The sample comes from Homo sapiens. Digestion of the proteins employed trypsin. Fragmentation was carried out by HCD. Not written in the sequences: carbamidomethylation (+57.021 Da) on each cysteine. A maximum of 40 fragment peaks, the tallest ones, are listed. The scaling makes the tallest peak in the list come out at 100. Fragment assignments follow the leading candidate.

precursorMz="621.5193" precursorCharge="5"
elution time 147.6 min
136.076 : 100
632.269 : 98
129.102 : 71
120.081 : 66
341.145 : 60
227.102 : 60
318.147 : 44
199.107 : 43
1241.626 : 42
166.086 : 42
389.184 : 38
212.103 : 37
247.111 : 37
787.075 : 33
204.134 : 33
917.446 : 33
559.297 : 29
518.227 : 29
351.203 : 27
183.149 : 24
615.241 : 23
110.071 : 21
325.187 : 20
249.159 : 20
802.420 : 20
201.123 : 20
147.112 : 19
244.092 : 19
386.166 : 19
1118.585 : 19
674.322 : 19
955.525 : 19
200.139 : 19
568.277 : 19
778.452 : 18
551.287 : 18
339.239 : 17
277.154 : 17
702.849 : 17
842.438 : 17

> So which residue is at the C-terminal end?
Lysine [K].

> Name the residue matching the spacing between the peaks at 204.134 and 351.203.
The two peaks differ by 147.069; this matches phenylalanine (F), residue mass 147.068.

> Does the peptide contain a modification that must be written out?
Yes. Mods: oxidation on M2.

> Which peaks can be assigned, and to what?
- y1+, 147.11
- y2+, 204.13
- y3+, 351.20
- y5+, 559.30
- y6+, 674.32
- y7+, 802.42
- y8+, 917.45
- y11+, 1241.63
- y12++, 702.85
- y20+++, 787.08
- b2+, 247.11
- b3+, 318.15
- b4+, 389.18
- b5+, 518.23
- b6+, 632.27
- y1-H2O+, 129.10
- b4-CH4SO+, 325.19
- b6-NH3+, 615.24
- int PE-CO, 199.11
- int NP, 212.10
- int PE, 227.10
- int EN, 244.09
- int YL-CO, 249.16
- int YL, 277.15
- int PLK, 339.24
- int PEN, 341.15
- int AAEN, 386.17
- int PLKYLY, 778.45
- immonium H, 110.07
- immonium F, 120.08
- immonium Y, 136.08

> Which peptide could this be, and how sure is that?
  VM(+15.99)AAENIPENPLKYLYPNIDKDHAFGK	99%

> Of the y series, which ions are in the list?
y1, y2, y3, y5, y6, y7, y8, y11, y12 and y20.